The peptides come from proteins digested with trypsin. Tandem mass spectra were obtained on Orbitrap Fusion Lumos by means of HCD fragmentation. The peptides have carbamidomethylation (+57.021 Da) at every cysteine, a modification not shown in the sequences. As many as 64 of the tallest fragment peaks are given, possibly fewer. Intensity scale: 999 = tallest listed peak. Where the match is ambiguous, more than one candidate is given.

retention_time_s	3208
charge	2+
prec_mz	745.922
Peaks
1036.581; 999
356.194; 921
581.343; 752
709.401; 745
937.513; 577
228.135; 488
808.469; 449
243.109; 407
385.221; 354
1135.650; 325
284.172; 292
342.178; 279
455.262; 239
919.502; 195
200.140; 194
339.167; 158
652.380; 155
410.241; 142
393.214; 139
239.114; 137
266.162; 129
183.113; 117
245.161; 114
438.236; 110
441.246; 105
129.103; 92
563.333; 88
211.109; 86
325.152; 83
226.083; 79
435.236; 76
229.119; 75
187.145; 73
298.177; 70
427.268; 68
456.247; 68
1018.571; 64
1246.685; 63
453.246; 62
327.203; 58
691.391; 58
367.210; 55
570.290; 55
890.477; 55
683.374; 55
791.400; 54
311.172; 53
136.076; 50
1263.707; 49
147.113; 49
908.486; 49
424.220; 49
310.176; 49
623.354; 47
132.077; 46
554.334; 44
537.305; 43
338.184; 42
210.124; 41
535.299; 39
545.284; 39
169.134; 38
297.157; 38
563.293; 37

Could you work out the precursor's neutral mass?
1489.829 Da, i.e. (m/z − 1.00728) × 2.

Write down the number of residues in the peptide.
Residue count: 14.

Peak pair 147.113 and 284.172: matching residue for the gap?
Subtraction gives 137.059, which matches the residue mass of histidine (H) (137.059).

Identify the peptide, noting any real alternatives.
INQVVEVGAPVTHK
Estimated confidence: 0.99

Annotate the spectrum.
y1-H2O 129.103, y1 147.113, a2 200.140, b2-H2O 210.124, b2-NH3 211.109, b2 228.135, internal-VE 229.119, internal-TH 239.114, internal-NQ 243.109, y2-H2O 266.162, y2 284.172, internal-PVT 298.177, internal-QVV 327.203, b3-H2O 338.184, b3-NH3 339.167, internal-NQV 342.178, b3 356.194, y3-H2O 367.210, y3 385.221, a4 427.268, internal-PVTH 435.236, b4-NH3 438.236, internal-NQVV 441.246, b4 455.262, internal-QVVE 456.247, b5-NH3 537.305, b5 554.334, y5-H2O 563.333, y5 581.343, y12-H2O++ 623.354, y6 652.380, b6 683.374, y7-H2O 691.391, y7 709.401, y8 808.469, y9-H2O 919.502, y9 937.513, y10-H2O 1018.571, y10 1036.581, y11 1135.650, y12-NH3 1246.685, y12 1263.707